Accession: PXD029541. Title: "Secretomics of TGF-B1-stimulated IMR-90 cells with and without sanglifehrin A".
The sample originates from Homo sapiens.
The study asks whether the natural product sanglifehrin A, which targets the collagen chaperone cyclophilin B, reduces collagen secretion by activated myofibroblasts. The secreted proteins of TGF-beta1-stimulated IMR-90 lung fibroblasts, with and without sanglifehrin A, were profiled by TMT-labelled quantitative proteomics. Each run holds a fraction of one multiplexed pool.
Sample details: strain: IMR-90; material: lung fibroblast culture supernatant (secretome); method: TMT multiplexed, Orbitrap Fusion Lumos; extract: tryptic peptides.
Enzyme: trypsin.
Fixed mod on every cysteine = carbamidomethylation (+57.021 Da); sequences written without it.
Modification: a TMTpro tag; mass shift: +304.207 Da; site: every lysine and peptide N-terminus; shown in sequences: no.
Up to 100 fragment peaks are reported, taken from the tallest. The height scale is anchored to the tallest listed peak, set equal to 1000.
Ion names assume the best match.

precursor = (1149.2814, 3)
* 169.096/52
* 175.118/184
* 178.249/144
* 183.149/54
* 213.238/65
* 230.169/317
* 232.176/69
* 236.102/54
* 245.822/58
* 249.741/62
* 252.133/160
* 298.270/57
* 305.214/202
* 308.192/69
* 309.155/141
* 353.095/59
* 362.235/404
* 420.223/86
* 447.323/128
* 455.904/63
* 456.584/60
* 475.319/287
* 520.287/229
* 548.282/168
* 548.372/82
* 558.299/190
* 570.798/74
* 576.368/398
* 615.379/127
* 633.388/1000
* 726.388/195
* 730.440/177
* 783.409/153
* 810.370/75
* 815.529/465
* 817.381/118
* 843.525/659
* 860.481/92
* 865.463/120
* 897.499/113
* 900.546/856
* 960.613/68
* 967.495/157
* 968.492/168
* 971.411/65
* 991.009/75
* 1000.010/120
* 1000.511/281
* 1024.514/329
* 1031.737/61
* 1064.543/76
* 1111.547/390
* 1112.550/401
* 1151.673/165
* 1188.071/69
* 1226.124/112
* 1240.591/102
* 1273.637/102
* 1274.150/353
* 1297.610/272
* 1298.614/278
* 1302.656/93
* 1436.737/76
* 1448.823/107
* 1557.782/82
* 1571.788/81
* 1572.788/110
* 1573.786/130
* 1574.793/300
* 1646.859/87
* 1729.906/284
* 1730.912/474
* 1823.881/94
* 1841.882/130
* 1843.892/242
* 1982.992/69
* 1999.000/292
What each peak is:
175.118	y(1) +R
558.299	y(6)
726.388	y(8) +PA
783.409	y(9) +G
967.495	y(11) +PS
1024.514	y(12) +G
1111.547	y(13) +S
1240.591	y(14) +E
1297.610	y(15) +G
1729.906	y(16) +K
865.463	y(16)^2
1999.000	y(19) +PGD
1000.010	y(19)^2
1273.637	y(26)^2
362.235	b(1) +G
475.319	b(2) +L
576.368	b(3) +T
633.388	b(4) +G
730.440	b(5) +P
843.525	b(6) +I
900.546	b(7) +G
1151.673	b(10) +PPG
991.009	y(19)-18^2
615.379	b(4)-18
447.323	a(2)
548.372	a(3)
815.529	a(6)
169.096	internal PA
252.133	internal GPP
309.155	internal GPPG
420.223	internal PPGPA
305.214	tag ion
968.492	y(11) isotope
1000.511	y(19)^2 isotope
1112.550	y(13) isotope
1298.614	y(15) isotope
1730.912	y(16) isotope
Top hit: GLTGPIGPPGPAGAPGDKGESGPSGPAGPTGAR (prob. 99%)
Modified residues: only the fixed ones | Formula: C137[13C]14H243N39[15N]4O48 | Calculated mass: 3444.8247 Da | Precursor error: -0.7 ppm | Cleavages seen: 19 of 32 | Source protein: Collagen alpha-1(I) chain (COL1A1, P02452) | Location: 764-796 | Protein's organism: Homo sapiens | Residues whose order the peaks leave open: P8-G10, P11-A14, P15-D17, P23-S24, P26-A27, G28-A32